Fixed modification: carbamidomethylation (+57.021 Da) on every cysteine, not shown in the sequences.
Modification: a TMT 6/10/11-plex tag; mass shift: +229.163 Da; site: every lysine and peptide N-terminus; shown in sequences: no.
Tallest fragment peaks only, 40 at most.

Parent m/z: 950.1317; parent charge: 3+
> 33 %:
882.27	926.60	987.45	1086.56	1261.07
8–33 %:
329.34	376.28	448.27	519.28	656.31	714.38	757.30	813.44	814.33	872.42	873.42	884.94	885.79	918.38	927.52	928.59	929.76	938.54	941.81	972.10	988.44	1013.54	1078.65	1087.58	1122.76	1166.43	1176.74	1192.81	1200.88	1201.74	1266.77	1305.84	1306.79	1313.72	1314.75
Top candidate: VPCGAVISYETENLVDDTHACLR - 99%
Mods: only the fixed ones
Error: -0.1 ppm
Bond coverage: 15 of 22
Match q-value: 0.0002
Taxon: Paratrimastix pyriformis
Measured neutral mass: 2847.373 Da
Order taken from the database: P2-A5, T11-E12, N13-L14, C21-R23
Peak labels: 329.34 [b(1)] | 448.27 [y(3)] | 519.28 [y(4)] | 656.31 [y(5)] | 714.38 [b(5)] | 757.30 [y(6)] | 813.44 [b(6)] | 814.33 [b(6) iso1] | 872.42 [y(7)] | 873.42 [y(7) iso1] | 882.27 [b(14)^2+] | 918.38 [y(15)^2+] | 926.60 [b(7)] | 927.52 [b(7) iso1] | 987.45 [y(8)] | 988.44 [y(8) iso1] | 1013.54 [b(8)] | 1086.56 [y(9)] | 1087.58 [y(9) iso1] | 1176.74 [b(9)] | 1261.07 [y(22)^2+] | 1305.84 [b(10)] | 1313.72 [y(11)] | 1314.75 [y(11) iso1]

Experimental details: The sample was prepared from Paratrimastix pyriformis. Experimental condition: material: cells; tmt channels: differential centrifugation subcellular fractions (LOPIT). Proteins were proteolysed with trypsin. The peptide ions were fragmented by CID; the mass spectrometer was Orbitrap Fusion. Fragment tolerance: 0.5 m/z.